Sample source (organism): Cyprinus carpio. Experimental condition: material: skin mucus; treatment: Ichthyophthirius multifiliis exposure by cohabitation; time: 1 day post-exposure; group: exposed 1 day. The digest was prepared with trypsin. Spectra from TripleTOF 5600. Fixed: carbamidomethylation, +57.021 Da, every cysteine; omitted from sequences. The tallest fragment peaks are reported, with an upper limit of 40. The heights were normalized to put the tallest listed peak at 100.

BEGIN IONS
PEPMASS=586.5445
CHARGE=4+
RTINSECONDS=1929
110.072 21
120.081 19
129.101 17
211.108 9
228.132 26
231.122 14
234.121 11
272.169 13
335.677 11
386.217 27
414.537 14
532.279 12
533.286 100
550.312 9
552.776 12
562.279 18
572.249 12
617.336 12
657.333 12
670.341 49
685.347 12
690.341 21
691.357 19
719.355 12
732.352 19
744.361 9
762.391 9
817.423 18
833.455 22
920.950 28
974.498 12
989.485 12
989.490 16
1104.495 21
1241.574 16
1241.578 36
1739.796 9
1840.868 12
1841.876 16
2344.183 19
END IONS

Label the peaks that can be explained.
y2 +PR: 272.169
y3 +N: 386.217
y4 +F: 533.286
y5 +H: 670.341
y5++: 335.677
y6 +F: 817.423
y8 +TA: 989.490
y9++ +D: 552.776
y10 +H: 1241.578
y10+++: 414.537
y11++ +K: 685.347
y15: 1739.796
y16 +T: 1840.868
y16++: 920.950
b2 +IN: 228.132
b9: 974.498
b2-NH3: 211.108
b13-H2O++: 719.355
Imm-H: 110.072
Imm-F: 120.081
y16 isotope: 1841.876

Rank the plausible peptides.
INFKTGPTDKHDTAFHFNPR
Estimated probability: 99%